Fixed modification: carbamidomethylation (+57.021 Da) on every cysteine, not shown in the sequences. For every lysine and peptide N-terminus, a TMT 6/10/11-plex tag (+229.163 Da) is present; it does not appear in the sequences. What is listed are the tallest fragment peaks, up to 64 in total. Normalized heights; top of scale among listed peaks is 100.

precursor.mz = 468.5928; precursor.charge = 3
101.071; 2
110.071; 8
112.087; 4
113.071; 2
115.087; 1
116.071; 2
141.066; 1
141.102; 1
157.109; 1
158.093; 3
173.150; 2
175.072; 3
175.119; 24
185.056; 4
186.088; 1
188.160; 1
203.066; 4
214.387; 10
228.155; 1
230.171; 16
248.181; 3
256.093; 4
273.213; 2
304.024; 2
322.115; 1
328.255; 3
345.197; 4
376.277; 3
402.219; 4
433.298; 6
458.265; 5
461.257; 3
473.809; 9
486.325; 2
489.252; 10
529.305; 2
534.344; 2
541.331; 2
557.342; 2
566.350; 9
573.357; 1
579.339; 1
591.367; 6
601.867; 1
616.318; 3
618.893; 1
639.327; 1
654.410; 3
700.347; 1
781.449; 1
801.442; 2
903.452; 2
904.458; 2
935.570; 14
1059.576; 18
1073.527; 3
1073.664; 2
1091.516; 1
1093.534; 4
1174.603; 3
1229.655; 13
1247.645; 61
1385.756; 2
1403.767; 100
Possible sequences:
1. DGSPGGKGDR	almost certain
Modified residues: only the fixed ones
Monoisotopic mass: 1402.7570 Da
Backbone bonds with an ion: 6 of 9
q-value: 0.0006
From protein: Collagen alpha-1(III) chain (COL3A1, P02461)
Position in protein: 1025-1034
Species: Homo sapiens
Residues whose order the peaks leave open: P4-G6, G8-D9
Fragment assignments: 175.119: y1 | 458.265: y7^2 | 1059.576: y9 | 345.197: b1 | 402.219: b2 | 489.252: b3 | 700.347: b6 | 529.305: b7^2 | 1229.655: b9 | 157.109: y1-H2O | 158.093: y1-NH3 | 801.442: y6-NH3 | 461.257: a3 | 1403.767: parent | 112.087: imm R-NH3 | 230.171: intact tag

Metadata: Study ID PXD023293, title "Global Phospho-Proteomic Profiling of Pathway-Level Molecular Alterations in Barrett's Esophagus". Source species: Homo sapiens. Experimental condition: material: esophageal biopsy; multiplexed: Barrett's esophagus, paired adjacent normal and non-Barrett's control biopsies. Proteolytic enzyme: trypsin. Acquired on Q Exactive HF-X. The peak lists were processed by MaxQuant, which moves fragments of known charge to their 1+ m/z.